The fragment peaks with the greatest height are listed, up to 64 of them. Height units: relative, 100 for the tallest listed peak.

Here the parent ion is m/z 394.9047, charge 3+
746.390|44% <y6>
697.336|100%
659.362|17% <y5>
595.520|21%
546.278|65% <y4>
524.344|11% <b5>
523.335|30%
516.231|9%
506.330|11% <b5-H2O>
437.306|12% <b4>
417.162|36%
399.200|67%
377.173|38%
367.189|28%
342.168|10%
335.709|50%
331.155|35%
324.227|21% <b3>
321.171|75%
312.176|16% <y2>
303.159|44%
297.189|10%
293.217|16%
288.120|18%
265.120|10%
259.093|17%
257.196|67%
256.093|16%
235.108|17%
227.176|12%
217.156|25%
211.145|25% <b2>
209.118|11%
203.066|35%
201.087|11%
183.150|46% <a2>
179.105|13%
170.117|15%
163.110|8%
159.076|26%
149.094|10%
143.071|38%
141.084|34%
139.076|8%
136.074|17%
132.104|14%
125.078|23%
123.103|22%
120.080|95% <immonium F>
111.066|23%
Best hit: PILLSIFSHR
Assignment confidence: 0.99
Modifications: none; Formula: C56H91N15O13; Calculated mass: 1181.6921 Da; Bonds covered: 6 of 9; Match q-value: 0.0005; Observed mass: 1181.692 Da; Stretches of unproven order: P1-I2, F7-S8, H9-R10

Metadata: Protease for the digest: trypsin.